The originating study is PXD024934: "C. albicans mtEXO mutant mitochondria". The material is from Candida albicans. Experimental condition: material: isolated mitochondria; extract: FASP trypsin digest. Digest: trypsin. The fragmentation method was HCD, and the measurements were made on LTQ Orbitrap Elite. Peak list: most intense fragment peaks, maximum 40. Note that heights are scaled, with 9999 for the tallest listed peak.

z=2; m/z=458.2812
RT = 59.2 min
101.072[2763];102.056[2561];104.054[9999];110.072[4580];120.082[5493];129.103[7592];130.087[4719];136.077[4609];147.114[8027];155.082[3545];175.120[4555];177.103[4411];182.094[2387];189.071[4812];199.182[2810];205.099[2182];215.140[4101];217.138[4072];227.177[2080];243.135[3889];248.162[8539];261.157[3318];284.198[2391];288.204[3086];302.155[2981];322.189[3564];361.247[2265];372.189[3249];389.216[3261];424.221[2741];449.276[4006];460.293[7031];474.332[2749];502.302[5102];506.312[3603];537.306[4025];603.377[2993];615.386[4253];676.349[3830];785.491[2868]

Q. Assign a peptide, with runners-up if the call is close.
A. QALELITK - 0.99

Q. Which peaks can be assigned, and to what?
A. 147.114 -> y1, 248.162 -> y2, 361.247 -> y3, 474.332 -> y4, 603.377 -> y5, 129.103 -> y1-18, 130.087 -> y1-17, 182.094 -> b2-18, 424.221 -> b4-18, 537.306 -> b5-18, 101.072 -> a1, 449.276 -> prec-18^2, 102.056 -> immonium E
Likely interfering peptide: MGLLIQNK, 2+, precursor 458.77. Ions: 189.071 -> b2, 261.157 -> y2, 302.155 -> b3, 389.216 -> y3, 502.302 -> y4, 615.386 -> y5, 785.491 -> y7